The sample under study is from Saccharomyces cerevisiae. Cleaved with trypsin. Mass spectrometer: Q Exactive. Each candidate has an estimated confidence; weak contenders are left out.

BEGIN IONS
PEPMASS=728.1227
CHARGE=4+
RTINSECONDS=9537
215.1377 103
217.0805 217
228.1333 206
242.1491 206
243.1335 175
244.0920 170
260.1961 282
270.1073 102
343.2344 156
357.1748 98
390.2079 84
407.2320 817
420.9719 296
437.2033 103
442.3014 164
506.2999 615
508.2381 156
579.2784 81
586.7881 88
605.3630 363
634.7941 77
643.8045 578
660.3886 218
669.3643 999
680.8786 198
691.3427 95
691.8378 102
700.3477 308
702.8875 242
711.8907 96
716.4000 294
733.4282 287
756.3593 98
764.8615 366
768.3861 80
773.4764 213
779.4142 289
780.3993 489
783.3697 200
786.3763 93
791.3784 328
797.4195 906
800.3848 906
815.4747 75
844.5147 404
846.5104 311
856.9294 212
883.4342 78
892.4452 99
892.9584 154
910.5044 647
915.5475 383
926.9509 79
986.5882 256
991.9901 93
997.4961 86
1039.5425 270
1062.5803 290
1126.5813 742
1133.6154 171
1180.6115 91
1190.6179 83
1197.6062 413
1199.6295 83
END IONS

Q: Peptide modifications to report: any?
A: Yes, the peptide bears oxidation on M6 and oxidation on M23.

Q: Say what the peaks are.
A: 260.1961: y2+ +LK, 407.2320: y3+ +M(ox), 506.2999: y4+ +V, 669.3643: y5+ +Y, 797.4195: y6+ +Q, 910.5044: y7+ +I, 1039.5425: y8+ +E, 1126.5813: y9+ +S, 1197.6062: y10+ +A, 586.7881: b10++, 643.8045: b11++ +N, 700.3477: b12++ +L, 764.8615: b13++ +E, 800.3848: b14++ +A, 856.9294: b15++ +L, 892.4452: b16++ +A, 343.2344: y3-CH4SO+, 390.2079: y3-NH3+, 442.3014: y4-CH4SO+, 605.3630: y5-CH4SO+, 780.3993: y6-NH3+, 846.5104: y7-CH4SO+, 1062.5803: y9-CH4SO+, 1133.6154: y10-CH4SO+, 634.7941: b11-H2O++, 691.3427: b12-H2O++, 691.8378: b12-NH3++, 756.3593: b13-NH3++, 791.3784: b14-H2O++, 883.4342: b16-H2O++, 926.9509: b17-H2O++, 215.1377: int(EI-CO), 217.0805: int(SE), 228.1333: int(NL), 242.1491: int(IQ), 243.1335: int(EI), 244.0920: int(NE), 357.1748: int(NEI)

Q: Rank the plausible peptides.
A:
- EGKKPM(ox)NEIENLEALASEIQYVM(ox)LK: high

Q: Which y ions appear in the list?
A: y2, y3, y4, y5, y6, y7, y8, y9 and y10.

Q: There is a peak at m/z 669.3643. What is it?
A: The peak at m/z 669.3643 is assigned to y5+, which represents the last 5 residues (YVMLK), charge 1+.